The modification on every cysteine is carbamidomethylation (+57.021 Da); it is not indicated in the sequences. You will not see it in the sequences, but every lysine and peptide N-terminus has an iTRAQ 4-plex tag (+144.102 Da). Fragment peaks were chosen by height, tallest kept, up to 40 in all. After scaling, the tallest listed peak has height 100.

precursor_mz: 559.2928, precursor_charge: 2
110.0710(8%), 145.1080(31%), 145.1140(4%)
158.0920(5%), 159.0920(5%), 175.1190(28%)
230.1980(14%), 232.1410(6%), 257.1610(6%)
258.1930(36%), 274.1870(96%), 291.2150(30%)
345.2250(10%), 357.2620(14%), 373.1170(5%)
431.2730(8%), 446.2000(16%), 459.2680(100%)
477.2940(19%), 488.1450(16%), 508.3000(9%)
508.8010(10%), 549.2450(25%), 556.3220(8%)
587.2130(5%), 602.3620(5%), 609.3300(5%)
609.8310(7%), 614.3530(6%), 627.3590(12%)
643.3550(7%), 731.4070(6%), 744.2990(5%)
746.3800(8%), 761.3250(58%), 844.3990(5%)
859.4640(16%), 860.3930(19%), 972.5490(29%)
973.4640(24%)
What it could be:
1) LVPDCDVR: high, 99%
Elemental formula: C44[13C]3H80N13[15N]O15S; Monoisotopic mass: 1116.5719 Da; Matched intensity: 51%; Bonds covered: 5 of 7; Neutral mass: 1116.571 Da
Ion assignments: 175.1190 y1+, 274.1870 y2+, 549.2450 y4+, 761.3250 y6+, 860.3930 y7+, 258.1930 b1+, 357.2620 b2+, 844.3990 b6+, 158.0920 y1-NH3+, 257.1610 y2-NH3+, 744.2990 y6-NH3+, 230.1980 a1+, 373.1170 internal PDC, 488.1450 internal PDCD, 587.2130 internal PDCDV, 145.1080 cleaved tag

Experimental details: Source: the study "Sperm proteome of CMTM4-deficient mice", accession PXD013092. The sample is from Mus musculus. Experimental condition: material: sperm; itraq mix: Cmtm4 knockout and wild type. Cleaved with trypsin. The instrument in this experiment was Q Exactive.